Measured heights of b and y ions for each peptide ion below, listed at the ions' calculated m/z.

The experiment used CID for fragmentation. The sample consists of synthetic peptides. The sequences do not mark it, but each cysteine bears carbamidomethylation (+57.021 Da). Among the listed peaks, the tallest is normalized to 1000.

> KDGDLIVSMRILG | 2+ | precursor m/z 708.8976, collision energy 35
244.129/50 "b2+"
301.151/20 "b3+"
302.207/20 "y3+"
371.211/30 "b7++"
414.727/20 "b8++"
416.178/210 "b4+"
444.770/30 "y8++"
458.309/80 "y4+"
480.247/20 "b9++"
501.312/40 "y9++"
529.262/120 "b5+"
558.826/250 "y10++"
587.337/40 "y11++"
589.349/190 "y5+"
614.840/360 "b11++"
642.346/370 "b6+"
644.850/70 "y12++"
671.382/610 "b12++"
676.381/720 "y6+"
741.414/220 "b7+"
775.449/1000 "y7+"
828.446/60 "b8+"
888.534/560 "y8+"
959.487/40 "b9+"
1001.618/490 "y9+"
1115.588/40 "b10+"
1116.645/60 "y10+"
1173.666/240 "y11+"
1228.672/40 "b11+"
1288.693/360 "y12+"

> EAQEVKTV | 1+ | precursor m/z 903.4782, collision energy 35
329.146/150 "b3+"
347.229/210 "y3+"
446.297/200 "y4+"
458.188/240 "b4+"
557.257/790 "b5+"
575.340/60 "y5+"
685.352/170 "b6+"
703.398/60 "y6+"
774.436/110 "y7+"
786.399/1000 "b7+"

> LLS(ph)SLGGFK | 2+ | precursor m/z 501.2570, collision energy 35
147.113/10 "y1+"
227.175/290 "b2+"
294.181/30 "y2+"
351.203/50 "y3+"
388.173/20 "y7++"
394.174/90 "b3+"
408.224/220 "y4+"
444.715/240 "y8++"
481.206/60 "b4+"
521.308/70 "y5+"
594.290/20 "b5+"
608.340/130 "y6+"
651.311/10 "b6+"
775.339/1000 "y7+"
855.401/20 "b8+"
888.423/80 "y8+"

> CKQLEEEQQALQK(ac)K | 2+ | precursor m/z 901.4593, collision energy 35
289.133/100 "b2+"
317.218/240 "y2+"
417.191/190 "b3+"
445.277/230 "y3+"
459.205/10 "b7++"
507.783/20 "y8++"
523.235/40 "b8++"
530.276/150 "b4+"
558.361/330 "y4+"
572.304/30 "y9++"
587.264/30 "b9++"
622.782/50 "b10++"
629.398/490 "y5+"
636.825/20 "y10++"
659.318/300 "b5+"
679.324/60 "b11++"
743.354/70 "b12++"
757.457/320 "y6+"
788.361/240 "b6+"
821.444/100 "y13++"
828.406/350 "b13++"
885.515/420 "y7+"
917.403/190 "b7+"
1014.558/480 "y8+"
1045.462/240 "b8+"
1143.600/1000 "y9+"
1173.521/280 "b9+"
1244.558/300 "b10+"
1272.643/730 "y10+"
1357.642/660 "b11+"
1385.727/610 "y11+"
1485.700/420 "b12+"
1513.786/410 "y12+"
1655.806/90 "b13+"

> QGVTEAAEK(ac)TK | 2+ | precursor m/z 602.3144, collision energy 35
186.087/20 "b2+"
248.160/80 "y2+"
285.156/250 "b3+"
386.203/40 "b4+"
418.266/260 "y3+"
460.240/150 "y8++"
509.774/30 "y9++"
515.246/80 "b5+"
529.262/50 "b10++"
538.285/10 "y10++"
547.309/410 "y4+"
586.283/60 "b6+"
618.346/650 "y5+"
657.320/40 "b7+"
689.383/1000 "y6+"
786.363/50 "b8+"
818.425/400 "y7+"
919.473/760 "y8+"
956.468/40 "b9+"
1018.542/70 "y9+"
1057.516/70 "b10+"
1075.563/40 "y10+"

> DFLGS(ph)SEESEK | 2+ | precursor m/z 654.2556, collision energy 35
263.103/520 "b2+"
276.155/30 "y2+"
311.140/30 "y5++"
354.656/80 "y6++"
363.187/200 "y3+"
376.187/250 "b3+"
433.208/110 "b4+"
438.155/20 "y7++"
466.666/60 "y8++"
492.230/130 "y4+"
523.208/720 "y9++"
596.742/420 "y10++"
600.207/50 "b5+"
621.273/170 "y5+"
687.239/30 "b6+"
708.305/110 "y6+"
816.281/70 "b7+"
875.303/180 "y7+"
932.324/1000 "y8+"
945.324/60 "b8+"
1032.356/20 "b9+"
1045.409/340 "y9+"
1161.398/60 "b10+"

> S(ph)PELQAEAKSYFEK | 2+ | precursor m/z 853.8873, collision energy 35
394.101/30 "b3+"
423.224/30 "y3+"
507.185/10 "b4+"
586.287/20 "y4+"
635.244/10 "b5+"
657.340/120 "y11++"
673.319/80 "y5+"
721.862/260 "y12++"
770.388/1000 "y13++"
780.835/10 "b13++"
801.414/30 "y6+"
835.323/40 "b7+"
872.451/50 "y7+"
1001.494/40 "y8+"
1072.531/90 "y9+"
1200.589/60 "y10+"
1284.551/10 "b11+"
1313.674/70 "y11+"
1431.619/10 "b12+"
1560.662/20 "b13+"

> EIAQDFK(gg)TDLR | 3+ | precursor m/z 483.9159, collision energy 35
243.134/40 "b2+"
252.642/40 "y4++"
288.203/180 "y2+"
373.711/380 "y5++"
403.230/280 "y3+"
447.246/150 "y6++"
473.735/20 "b7++"
504.278/1000 "y4+"
568.788/140 "y8++"
581.772/40 "b9++"
604.307/210 "y9++"
704.325/40 "b6+"